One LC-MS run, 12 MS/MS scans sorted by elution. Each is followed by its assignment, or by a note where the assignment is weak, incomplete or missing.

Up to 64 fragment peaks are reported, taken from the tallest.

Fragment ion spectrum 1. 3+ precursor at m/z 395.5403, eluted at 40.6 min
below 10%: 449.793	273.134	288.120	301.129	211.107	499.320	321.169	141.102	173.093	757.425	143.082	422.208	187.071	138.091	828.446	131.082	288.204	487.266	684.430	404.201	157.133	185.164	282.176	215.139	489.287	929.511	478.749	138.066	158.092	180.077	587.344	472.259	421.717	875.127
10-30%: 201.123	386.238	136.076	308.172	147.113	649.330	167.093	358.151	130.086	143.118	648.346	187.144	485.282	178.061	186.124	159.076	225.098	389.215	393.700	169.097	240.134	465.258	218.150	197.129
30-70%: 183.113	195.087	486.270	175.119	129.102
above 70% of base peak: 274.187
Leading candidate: EVLGHYPN(+0.98)VR
Reliability: high, 99%
Modifications: deamidation on N8
Calculated monoisotopic mass: 1183.5986 Da
Precursor error: +0.4 ppm
Taxon: Cupriavidus metallidurans
Peak labels: 136.076 imm Y; 158.092 y1-NH3; 175.119 y1; 201.123 a2; 211.107 b2-H2O; 274.187 y2; 308.172 internal-LGH; 358.151 internal-GHY; 389.215 y3; 393.700 y6 2+; 422.208 y7 2+; 478.749 y8 2+; 486.270 y4; 649.330 y5

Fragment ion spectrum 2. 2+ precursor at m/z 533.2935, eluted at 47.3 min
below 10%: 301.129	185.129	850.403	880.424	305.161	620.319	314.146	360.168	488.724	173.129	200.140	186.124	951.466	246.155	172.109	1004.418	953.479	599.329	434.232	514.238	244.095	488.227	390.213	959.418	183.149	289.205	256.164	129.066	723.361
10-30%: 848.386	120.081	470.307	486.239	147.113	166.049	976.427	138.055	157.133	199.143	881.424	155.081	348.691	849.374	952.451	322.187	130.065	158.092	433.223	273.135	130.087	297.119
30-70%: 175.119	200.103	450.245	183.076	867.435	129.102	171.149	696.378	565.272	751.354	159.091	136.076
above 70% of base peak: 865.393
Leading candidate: VVGNPISHSR
Reliability: high, 99%
Modifications: none
Calculated monoisotopic mass: 1064.5727 Da
Precursor error: -0.2 ppm
Taxon: Cupriavidus metallidurans
Peak labels: 158.092 y1-NH3; 171.149 a2; 175.119 y1; 199.143 b2; 256.164 b3; 348.691 y6 2+; 434.232 y8 2+; 486.239 y4; 599.329 y5; 696.378 y6; 850.403 y8-NH3; 867.435 y8

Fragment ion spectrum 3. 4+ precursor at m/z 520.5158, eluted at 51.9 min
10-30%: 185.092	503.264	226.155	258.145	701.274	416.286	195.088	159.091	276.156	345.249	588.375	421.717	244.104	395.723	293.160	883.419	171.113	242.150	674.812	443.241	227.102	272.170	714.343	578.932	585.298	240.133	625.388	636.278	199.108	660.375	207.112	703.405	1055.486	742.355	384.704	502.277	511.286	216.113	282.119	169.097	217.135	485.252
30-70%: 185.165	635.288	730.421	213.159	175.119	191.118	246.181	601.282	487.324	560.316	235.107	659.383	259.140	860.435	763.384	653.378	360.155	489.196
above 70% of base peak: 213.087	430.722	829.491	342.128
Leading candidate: KGWAPLHYAATN(+0.98)GHNDVVK
Reliability: medium, 70%
Peak labels: 159.091 imm W; 169.097 b2-NH3; 246.181 y2; 345.249 y3; 384.704 y7 2+; 395.723 b7 2+; 443.241 b4; 578.932 b16 3+; 653.378 b6; 883.419 y8

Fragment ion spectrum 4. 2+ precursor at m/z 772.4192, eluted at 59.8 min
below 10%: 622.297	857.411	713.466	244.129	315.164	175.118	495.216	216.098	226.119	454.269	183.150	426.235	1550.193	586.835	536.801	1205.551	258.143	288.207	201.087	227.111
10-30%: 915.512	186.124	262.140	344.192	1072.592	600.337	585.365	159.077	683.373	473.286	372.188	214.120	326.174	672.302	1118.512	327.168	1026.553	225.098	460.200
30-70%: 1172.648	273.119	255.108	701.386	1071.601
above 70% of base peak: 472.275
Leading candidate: GTNVTGVSDKLPLDK
Reliability: high, 99%
Modifications: none
Calculated monoisotopic mass: 1542.8253 Da
Precursor error: -1.0 ppm
Taxon: Cupriavidus metallidurans
Peak labels: 159.077 b2; 186.124 internal-NV-CO; 214.120 internal-NV; 216.098 internal-TN; 244.129 y2-H2O; 255.108 b3-H2O; 258.143 internal-VTG; 262.140 y2; 273.119 b3; 315.164 internal-TNV; 344.192 a4; 372.188 b4; 454.269 y4-H2O; 472.275 y4; 585.365 y5; 586.835 y11 2+; 713.466 y6; 915.512 y8; 1071.601 y10; 1172.648 y11

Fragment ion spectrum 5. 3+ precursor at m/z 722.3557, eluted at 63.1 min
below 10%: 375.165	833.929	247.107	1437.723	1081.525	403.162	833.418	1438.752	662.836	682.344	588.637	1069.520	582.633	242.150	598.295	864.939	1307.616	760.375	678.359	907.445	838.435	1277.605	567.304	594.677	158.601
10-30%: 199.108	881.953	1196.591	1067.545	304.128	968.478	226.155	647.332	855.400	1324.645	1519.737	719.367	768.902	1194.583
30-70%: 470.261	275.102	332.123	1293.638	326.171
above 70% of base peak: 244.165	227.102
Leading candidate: (-18.01)-EYGAPEVLQETQRPDPEPK
Reliability: medium, 75%
Peak labels: 199.108 internal-PE-CO; 226.155 y2-H2O; 227.102 internal-PE; 242.150 internal-LQ; 244.165 y2; 247.107 a2; 275.102 b2; 304.128 a3; 326.171 internal-PEV; 332.123 b3; 375.165 a4; 403.162 b4; 470.261 y4; 662.836 y11 2+; 682.344 y6; 719.367 y12 2+; 768.902 y13 2+; 833.418 y14 2+; 838.435 y7; 881.953 y15 2+; 1067.545 y9; 1196.591 y10; 1307.616 y11-NH3; 1324.645 y11; 1437.723 y12

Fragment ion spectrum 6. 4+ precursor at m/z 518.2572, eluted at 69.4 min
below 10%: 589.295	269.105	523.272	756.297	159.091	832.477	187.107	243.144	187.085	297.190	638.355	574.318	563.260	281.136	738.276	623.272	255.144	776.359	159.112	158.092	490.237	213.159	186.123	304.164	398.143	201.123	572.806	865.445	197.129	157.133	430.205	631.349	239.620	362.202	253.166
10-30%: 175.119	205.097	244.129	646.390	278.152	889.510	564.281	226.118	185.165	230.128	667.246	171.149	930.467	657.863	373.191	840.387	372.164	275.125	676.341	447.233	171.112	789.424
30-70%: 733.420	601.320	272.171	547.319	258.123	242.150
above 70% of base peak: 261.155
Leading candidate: MHEDATALGVIRPDYEPR
Reliability: high, 99%
Modifications: none
Calculated monoisotopic mass: 2069.0000 Da
Precursor error: -0.2 ppm
Taxon: Cupriavidus metallidurans
Peak labels: 158.092 y1-NH3; 175.119 y1; 226.118 internal-ATA-H2O; 242.150 internal-ALG; 244.129 internal-ATA; 255.144 y2-NH3; 269.105 b2; 272.171 y2; 398.143 b3; 523.272 y8 2+; 564.281 y4; 572.806 y9 2+; 601.320 y10 2+; 657.863 y11 2+; 667.246 b6-H2O; 738.276 b7-H2O; 756.297 b7; 776.359 y6

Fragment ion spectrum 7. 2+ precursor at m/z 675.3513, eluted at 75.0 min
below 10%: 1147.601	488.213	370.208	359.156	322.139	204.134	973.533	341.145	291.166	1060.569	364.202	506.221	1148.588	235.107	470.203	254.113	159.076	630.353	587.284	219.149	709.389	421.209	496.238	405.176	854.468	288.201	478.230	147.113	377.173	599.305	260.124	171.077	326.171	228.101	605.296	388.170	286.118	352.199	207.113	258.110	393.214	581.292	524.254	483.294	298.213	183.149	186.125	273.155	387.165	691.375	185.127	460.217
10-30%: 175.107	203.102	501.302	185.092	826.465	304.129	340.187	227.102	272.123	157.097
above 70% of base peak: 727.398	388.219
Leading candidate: TTSSFVPELPSGK
Reliability: high, 99%
Modifications: none
Calculated monoisotopic mass: 1348.6874 Da
Precursor error: +0.4 ppm
Taxon: Cupriavidus metallidurans
Peak labels: 147.113 y1; 175.107 a2; 185.092 b2-H2O; 186.125 y2-H2O; 203.102 b2; 204.134 y2; 207.113 internal-SF-CO; 227.102 internal-PE; 235.107 internal-SF; 272.123 b3-H2O; 273.155 y3-H2O; 291.166 y3; 304.129 internal-SSF-H2O; 322.139 internal-SSF; 326.171 internal-VPE; 340.187 internal-PEL; 359.156 b4-H2O; 364.202 y7 2+; 370.208 y4-H2O; 388.219 y4; 421.209 internal-SSFV; 483.294 y5-H2O; 501.302 y5; 506.221 b5-H2O; 581.292 internal-PELPSG; 605.296 b6-H2O; 709.389 y7-H2O; 727.398 y7; 826.465 y8; 973.533 y9; 1060.569 y10; 1147.601 y11

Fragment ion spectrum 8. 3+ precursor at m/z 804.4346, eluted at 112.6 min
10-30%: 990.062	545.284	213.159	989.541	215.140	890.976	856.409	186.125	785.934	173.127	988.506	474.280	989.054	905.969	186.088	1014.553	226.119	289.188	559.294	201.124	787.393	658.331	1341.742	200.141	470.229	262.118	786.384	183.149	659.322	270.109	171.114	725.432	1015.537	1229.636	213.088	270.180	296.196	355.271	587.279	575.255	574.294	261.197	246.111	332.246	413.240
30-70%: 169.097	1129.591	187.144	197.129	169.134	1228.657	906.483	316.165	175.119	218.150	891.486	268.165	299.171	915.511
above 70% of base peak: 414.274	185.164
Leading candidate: TIPAFAPGDTVIVN(+0.98)VNVVEGNRK
Reliability: medium, 75%
Close rivals: TIPAFAPGDTVIVNVN(+0.98)VVEGNRK (very low, 10%)
Taxon: Cupriavidus metallidurans
Peak labels under the best match: 187.144 a2; 197.129 b2-H2O; 215.140 b2; 226.119 internal-APG; 270.109 internal-PGD; 316.165 internal-PAF; 474.280 y4; 905.969 y17 2+; 915.511 y8; 1014.553 y9; 1129.591 y10; 1228.657 y11; 1341.742 y12

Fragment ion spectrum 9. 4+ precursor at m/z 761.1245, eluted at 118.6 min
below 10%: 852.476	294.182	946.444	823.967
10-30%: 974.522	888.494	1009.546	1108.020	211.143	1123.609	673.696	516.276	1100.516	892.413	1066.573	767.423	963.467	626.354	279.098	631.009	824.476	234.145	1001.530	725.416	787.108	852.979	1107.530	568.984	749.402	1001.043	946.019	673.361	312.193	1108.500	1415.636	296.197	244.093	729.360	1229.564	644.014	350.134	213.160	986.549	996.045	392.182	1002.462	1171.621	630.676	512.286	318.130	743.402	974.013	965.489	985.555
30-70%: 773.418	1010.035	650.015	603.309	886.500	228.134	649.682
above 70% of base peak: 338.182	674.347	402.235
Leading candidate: TPLTTDAKPLLTC(+57.02)DVWEHAYYIDYR
Reliability: fairly high, 90%
Modifications: carbamidomethylation on C13
Calculated monoisotopic mass: 3040.4641 Da
Precursor error: +1.6 ppm
Taxon: Cupriavidus metallidurans
Peak labels: 294.182 b3-H2O; 312.193 b3; 338.182 y2; 729.360 y5; 892.413 y6; 946.444 y7-NH3; 963.467 y7; 1002.462 y15 2+; 1100.516 y8; 1107.530 y17 2+; 1229.564 y9; 1415.636 y10

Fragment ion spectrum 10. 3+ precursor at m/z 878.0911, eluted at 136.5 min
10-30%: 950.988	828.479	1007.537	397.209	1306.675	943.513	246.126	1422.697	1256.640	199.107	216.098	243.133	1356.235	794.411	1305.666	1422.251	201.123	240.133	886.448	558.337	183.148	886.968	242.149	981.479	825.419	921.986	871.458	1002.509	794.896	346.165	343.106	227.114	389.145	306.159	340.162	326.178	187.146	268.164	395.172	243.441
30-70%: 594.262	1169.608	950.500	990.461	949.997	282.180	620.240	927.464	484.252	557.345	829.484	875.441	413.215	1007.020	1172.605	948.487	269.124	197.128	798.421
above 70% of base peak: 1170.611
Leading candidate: HAGEAQPLADISWDTLESQVASVAH
Reliability: fairly high, 90%
Modifications: none
Calculated monoisotopic mass: 2631.2565 Da
Precursor error: -1.9 ppm
Taxon: Cupriavidus metallidurans
Peak labels: 227.114 y2; 282.180 internal-PLA; 326.178 y3; 346.165 b7 2+; 389.145 internal-SWD; 395.172 b4; 397.209 internal-PLAD; 413.215 y4; 484.252 y5; 594.262 b6; 798.421 y8; 875.441 b9; 927.464 y9; 990.461 b10

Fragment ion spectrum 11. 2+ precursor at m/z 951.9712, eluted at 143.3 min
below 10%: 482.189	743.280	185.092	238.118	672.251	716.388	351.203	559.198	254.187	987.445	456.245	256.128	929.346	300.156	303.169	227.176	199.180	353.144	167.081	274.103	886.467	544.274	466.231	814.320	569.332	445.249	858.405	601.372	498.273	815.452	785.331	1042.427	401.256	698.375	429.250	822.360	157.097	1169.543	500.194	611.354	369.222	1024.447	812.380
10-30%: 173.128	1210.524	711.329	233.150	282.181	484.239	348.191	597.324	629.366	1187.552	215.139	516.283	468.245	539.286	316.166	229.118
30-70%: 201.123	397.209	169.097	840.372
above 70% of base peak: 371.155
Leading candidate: SLFPAIDAAGDEPSADLLT
Reliability: fairly high, 90%
Modifications: none
Calculated monoisotopic mass: 1901.9258 Da
Precursor error: +1.1 ppm
Taxon: Cupriavidus metallidurans
Peak labels: 173.128 a2; 201.123 b2; 215.139 y2-H2O; 233.150 y2; 238.118 internal-PSA-H2O; 256.128 internal-PSA; 274.103 internal-SAD; 282.181 internal-PAI; 300.156 internal-AID; 316.166 internal-FPA; 348.191 b3; 371.155 internal-PSAD; 397.209 internal-PAID; 429.250 internal-LFPA; 445.249 b4; 468.245 internal-PAIDA; 484.239 internal-PSADL; 498.273 b5-H2O; 516.283 b5; 539.286 internal-PAIDAA; 597.324 internal-PSADLL; 601.372 a6; 611.354 b6-H2O; 629.366 b6; 698.375 y7-H2O; 716.388 y7; 886.467 b9; 1169.543 b12-H2O; 1187.552 b12

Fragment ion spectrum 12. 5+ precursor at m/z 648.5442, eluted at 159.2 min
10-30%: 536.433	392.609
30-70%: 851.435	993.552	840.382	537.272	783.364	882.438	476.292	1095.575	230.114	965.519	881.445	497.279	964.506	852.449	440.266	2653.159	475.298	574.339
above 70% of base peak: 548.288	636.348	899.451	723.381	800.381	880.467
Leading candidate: ATVHQVPFLLATQIESYTQFLQAET(-18.01)PPAR
Reliability: very low, 30%
Close rivals: ATVHQVPFLLATQIESYTQFLQAE(-18.01)TPPAR (very low, 10%)
Peak labels under the best match: 440.266 y4; 497.279 b9 2+; 537.272 b5; 636.348 b6; 723.381 y7; 851.435 y8; 880.467 b8; 964.506 y9; 993.552 b9

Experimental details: In terms of species, the sample is from Cupriavidus metallidurans CH34. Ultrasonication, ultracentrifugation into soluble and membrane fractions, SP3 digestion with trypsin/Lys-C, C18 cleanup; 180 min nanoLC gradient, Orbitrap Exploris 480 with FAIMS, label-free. Sample conditions: medium: Tris-buffered mineral salt medium with sodium gluconate. The digestion used trypsin. Fragmentation was carried out by HCD, with Orbitrap Exploris 480 as the instrument.